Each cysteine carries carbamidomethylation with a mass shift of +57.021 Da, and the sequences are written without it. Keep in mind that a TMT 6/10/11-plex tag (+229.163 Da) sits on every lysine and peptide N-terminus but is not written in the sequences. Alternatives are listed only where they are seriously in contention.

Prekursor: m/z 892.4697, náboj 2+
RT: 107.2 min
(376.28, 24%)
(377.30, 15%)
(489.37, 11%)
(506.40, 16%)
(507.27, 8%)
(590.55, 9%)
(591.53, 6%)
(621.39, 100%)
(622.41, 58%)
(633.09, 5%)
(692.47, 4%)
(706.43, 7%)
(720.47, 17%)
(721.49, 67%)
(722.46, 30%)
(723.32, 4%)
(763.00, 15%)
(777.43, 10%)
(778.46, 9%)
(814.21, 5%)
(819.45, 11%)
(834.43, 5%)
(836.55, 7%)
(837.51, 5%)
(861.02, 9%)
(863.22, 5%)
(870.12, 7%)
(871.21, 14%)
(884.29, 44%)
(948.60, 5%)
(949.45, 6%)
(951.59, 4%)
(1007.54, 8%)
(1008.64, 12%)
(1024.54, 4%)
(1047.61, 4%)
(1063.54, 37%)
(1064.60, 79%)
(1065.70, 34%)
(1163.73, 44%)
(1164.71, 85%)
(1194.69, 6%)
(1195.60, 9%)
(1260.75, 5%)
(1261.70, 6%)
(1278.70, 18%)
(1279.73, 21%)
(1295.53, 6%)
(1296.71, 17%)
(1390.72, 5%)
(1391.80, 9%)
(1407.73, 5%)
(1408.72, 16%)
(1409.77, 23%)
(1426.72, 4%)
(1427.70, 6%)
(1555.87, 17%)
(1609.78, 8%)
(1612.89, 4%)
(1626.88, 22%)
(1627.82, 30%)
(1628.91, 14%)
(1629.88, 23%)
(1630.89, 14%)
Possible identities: {"FEDVGGNDMTLK": "near certain"}
Elemental formula: C72[13C]8H128N16[15N]2O25S; Monoisotopic mass: 1782.9228 Da; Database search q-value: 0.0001; Protein: Nuclear valosin-containing protein-like (NVL, O15381); Protein positions: 264-275; Organism: Homo sapiens; Neutral mass: 1782.925 Da
Explained peaks: y1 at 376.28 | y2 at 489.37 | y3 at 590.55 | y4 at 721.49 | y5 at 836.55 | y7 at 1007.54 | y8 at 1064.60 | y9 at 1163.73 | y10 at 1278.70 | y11 at 1407.73 | b1 at 377.30 | b2 at 506.40 | b3 at 621.39 | b4 at 720.47 | b5 at 777.43 | b6 at 834.43 | b7 at 948.60 | b8 at 1063.54 | b9 at 1194.69 | b10 at 1295.53 | b11 at 1408.72 | y5-NH3 at 819.45 | y8-NH3 at 1047.61 | y10-H2O at 1260.75 | y10-NH3 at 1261.70 | a4 at 692.47 | y4 iso1 at 722.46 | y5 iso1 at 837.51 | y8 iso1 at 1065.70

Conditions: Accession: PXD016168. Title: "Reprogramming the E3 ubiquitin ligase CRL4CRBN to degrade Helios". This sample is of Homo sapiens origin. Recorded for this sample: run type: fraction series; strain: Jurkat; material: cells; health: T-cell acute lymphoblastic leukemia cell line; time: 4 hours; tmt channels: vehicle (DMSO) x3, ALV1 1 µM, ALV2 1 µM; fraction: 11. For digestion, trypsin was used. These are CID spectra acquired on Orbitrap Fusion Lumos. Fragments were measured at unit resolution, so match them within 0.5 m/z.